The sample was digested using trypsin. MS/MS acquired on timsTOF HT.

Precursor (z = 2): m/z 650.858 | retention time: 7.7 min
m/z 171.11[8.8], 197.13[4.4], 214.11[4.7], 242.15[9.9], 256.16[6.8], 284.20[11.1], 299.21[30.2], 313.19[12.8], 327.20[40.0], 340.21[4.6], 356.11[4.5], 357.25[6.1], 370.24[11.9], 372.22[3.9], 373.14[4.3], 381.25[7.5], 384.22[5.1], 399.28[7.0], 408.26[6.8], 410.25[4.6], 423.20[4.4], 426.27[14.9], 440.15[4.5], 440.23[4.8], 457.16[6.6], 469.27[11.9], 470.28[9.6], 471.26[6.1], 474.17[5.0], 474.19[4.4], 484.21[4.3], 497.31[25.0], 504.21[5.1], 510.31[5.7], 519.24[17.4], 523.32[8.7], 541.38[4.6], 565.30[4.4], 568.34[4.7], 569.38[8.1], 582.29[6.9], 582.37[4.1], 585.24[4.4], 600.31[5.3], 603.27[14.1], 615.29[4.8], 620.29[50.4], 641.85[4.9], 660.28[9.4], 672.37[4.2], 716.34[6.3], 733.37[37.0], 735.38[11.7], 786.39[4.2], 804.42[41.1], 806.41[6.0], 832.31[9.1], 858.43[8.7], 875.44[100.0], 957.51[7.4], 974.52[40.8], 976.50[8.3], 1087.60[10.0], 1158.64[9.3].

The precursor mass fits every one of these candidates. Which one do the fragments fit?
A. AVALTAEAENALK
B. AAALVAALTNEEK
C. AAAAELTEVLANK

Result: B, AAALVAALTNEEK. Matching b and y ions: 2 for A, 13 for B and 3 for C.

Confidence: 0.99
Assignments: y4 (519.24); y5 (620.29); y6 (733.37); y7 (804.42); y8 (875.44); y9 (974.52); y10 (1087.60); y11 (1158.64); b3 (214.11); b4 (327.20); b5 (426.27); b6 (497.31); b7 (568.34); y5-17 (603.27); y6-17 (716.34); y7-18 (786.39); y8-17 (858.43); b5-18 (408.26); a4 (299.21); precursor-18^2 (641.85); VA internal (171.11); VAA internal (242.15); ALV internal (284.20); NEE internal (373.14)